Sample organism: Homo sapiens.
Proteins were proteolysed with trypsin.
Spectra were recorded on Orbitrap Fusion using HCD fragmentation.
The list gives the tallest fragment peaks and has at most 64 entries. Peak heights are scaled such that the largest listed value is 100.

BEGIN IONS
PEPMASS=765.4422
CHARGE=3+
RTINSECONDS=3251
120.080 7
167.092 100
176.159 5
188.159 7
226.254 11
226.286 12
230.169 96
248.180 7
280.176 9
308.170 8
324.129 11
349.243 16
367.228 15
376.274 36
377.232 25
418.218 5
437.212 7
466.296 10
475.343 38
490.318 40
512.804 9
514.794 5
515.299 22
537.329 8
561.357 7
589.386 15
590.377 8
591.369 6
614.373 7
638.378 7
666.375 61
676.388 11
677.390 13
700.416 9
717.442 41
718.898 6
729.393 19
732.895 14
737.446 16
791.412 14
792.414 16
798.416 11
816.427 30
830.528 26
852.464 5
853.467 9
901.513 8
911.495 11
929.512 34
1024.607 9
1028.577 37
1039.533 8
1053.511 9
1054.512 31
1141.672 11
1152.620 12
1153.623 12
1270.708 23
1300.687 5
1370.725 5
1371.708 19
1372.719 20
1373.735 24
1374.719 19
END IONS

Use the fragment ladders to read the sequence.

Precursor at m/z 765.4422 and 3+, hence neutral mass 2293.305 Da.

Reading from the C-terminal end, the y series starts at water plus a proton (19.018):
y1 376.274: +357.256 = K(+229.16)
y2 490.318: +114.044 = N
y3 589.386: +99.068 = V
y4 717.442: +128.056 = Q
y5 830.528: +113.086 = L/I
y6 1024.607: +194.079 = H(+57.02)
Mass difference, last y ion to MH+: 1269.71 = unidentified residues

Start at 1.007 (a proton) and follow the b series from the N-terminus:
b 515.299: +514.292 = a gap, perhaps E + R, or V + W, after taking off the terminal +229.16
b 614.373: +99.074 = V
b 729.393: +115.020 = D
b 816.427: +87.034 = S
b 929.512: +113.085 = L/I
b 1028.577: +99.065 = V
b 1141.672: +113.095 = L/I
b 1270.708: +129.036 = E

That gives {514.292}VDSLVLEH[Carbamidomethyl]LQVNK[TMT6plex]; these steps do not settle the rest. L = Leu or Ile.

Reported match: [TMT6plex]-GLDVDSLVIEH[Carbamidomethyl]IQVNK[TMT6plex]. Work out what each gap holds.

The gap of 514.292 is [TMT6plex]-GLD, calculated 514.295.
Peptide mass: 2293.305 Da (calculated).

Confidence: 0.90
Peak identities:
mz,ion
376.274,y1
490.318,y2
589.386,y3
717.442,y4
830.528,y5
1024.607,y6
512.804,y6 2+
515.299,b3
614.373,b4
729.393,b5
816.427,b6
929.512,b7
1028.577,b8
1141.672,b9
1270.708,b10
732.895,b11 2+
853.467,b13 2+
700.416,y4-NH3
798.416,b6-H2O
911.495,b7-H2O
901.513,a7
437.212,internal IEH[Carbamidomethyl]
230.169,whole tag